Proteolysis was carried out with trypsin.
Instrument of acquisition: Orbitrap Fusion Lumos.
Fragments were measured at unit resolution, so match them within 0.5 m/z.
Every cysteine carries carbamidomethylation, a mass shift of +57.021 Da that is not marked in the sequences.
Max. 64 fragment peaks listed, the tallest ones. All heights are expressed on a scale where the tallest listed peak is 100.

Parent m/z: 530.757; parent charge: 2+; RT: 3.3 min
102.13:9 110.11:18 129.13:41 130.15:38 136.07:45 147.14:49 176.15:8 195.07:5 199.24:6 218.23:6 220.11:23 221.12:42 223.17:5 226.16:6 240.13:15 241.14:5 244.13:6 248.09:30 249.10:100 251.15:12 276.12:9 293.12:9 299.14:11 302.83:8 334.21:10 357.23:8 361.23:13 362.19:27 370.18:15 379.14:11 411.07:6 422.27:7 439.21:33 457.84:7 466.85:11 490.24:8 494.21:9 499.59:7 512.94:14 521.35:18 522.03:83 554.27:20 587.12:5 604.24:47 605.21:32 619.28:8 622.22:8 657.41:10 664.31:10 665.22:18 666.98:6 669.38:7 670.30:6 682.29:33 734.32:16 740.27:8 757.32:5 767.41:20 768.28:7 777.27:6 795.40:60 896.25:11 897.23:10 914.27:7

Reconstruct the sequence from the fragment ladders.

Neutral precursor mass: 1059.499 Da, from m/z 530.757 at charge 2+.

y ladder from the C-terminus, baseline water + proton = 19.018:
y1 147.14: +128.12 = K/Q
y2 276.12: +128.98 = E
y3 439.21: +163.09 = Y
y4 554.27: +115.06 = D
y5 682.29: +128.02 = K/Q
y6 795.40: +113.11 = L/I
Going from the last y ion to the whole peptide (MH+): 265.11 = perhaps H + K/Q (order unknown)

b series, reading in from the N-terminus, initial value a proton (1.007):
b 379.14: +378.13 = an unassigned stretch
b 622.22: +243.08 = perhaps D + K/Q, or E + N, or G + W, or R + S (order unknown)
b 914.27: +292.05 = perhaps E + Y (order unknown)
From the final b ion to the whole peptide (MH+ minus water): 128.23 = K/Q

Putting the steps together: [265.11 Da]L(K/Q)DYE(K/Q). This is not a full sequence. Each L may be isoleucine.

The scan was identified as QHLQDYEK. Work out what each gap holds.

QH weighs 265.117, for the gap of 265.11.
The whole peptide comes to 1059.499 Da, against 1059.499 measured.

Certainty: near certain
Assignments: 147.14 (y_1); 276.12 (y_2); 439.21 (y_3); 554.27 (y_4); 682.29 (y_5); 795.40 (y_6); 466.85 (y_7^2); 379.14 (b_3); 622.22 (b_5); 914.27 (b_7); 129.13 (y_1-18); 422.27 (y_3-17); 664.31 (y_5-18); 248.09 (b_2-18); 249.10 (b_2-17); 361.23 (b_3-18); 362.19 (b_3-17); 490.24 (b_4-17); 767.41 (b_6-18); 757.32 (a_6); 522.03 (p-18^2); 110.11 (immonium H); 136.07 (immonium Y)